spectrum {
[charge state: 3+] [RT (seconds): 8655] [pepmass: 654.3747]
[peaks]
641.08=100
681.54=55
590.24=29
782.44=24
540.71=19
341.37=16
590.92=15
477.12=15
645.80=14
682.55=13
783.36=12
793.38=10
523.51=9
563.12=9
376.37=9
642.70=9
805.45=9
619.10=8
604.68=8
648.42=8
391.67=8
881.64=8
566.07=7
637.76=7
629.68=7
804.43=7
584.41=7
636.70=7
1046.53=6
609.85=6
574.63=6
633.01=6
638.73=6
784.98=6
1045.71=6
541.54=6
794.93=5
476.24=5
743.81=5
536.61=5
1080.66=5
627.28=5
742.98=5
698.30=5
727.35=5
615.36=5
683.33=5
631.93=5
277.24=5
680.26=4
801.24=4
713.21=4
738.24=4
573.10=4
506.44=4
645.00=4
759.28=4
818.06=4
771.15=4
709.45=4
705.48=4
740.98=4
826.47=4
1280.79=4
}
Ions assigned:
* 584.41 = y5
* 681.54 = y6 +P
* 341.37 = y6^2
* 782.44 = y7 +T
* 881.64 = y8 +V
* 804.43 = b5
* 1080.66 = b7 +FE
* 590.24 = b8^2 +V
* 1280.79 = b9 +T
* 641.08 = b9^2
* 738.24 = b11^2 +PP
* 648.42 = precursor-H2O^3
* 682.55 = y6 iso1
* 783.36 = y7 iso1
Candidate peptides:
- [TMT6plex]-LSQVFFEVTPPALQR - 90%
PTMs: a TMT 6/10/11-plex tag on the N-terminus
Calculated monoisotopic mass: 1960.0985 Da
Mass error: +1.9 ppm
Explained intensity: 47%
Cleavages seen: 6 of 14
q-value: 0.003
Source protein: Vacuolar protein sorting-associated protein 13C (PAPYR_3398, A0ABQ8UUH1)
Residues: 1092-1106

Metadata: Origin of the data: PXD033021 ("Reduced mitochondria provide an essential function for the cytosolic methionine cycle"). The biological source of the sample is Paratrimastix pyriformis. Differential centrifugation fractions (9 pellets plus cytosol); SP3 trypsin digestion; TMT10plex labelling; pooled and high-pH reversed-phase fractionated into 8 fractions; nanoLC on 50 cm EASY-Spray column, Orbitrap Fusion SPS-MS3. Cleavage enzyme: trypsin. Peptides were fragmented with CID and the spectra were recorded on Orbitrap Fusion. Fragments were measured at unit resolution, so match them within 0.5 m/z.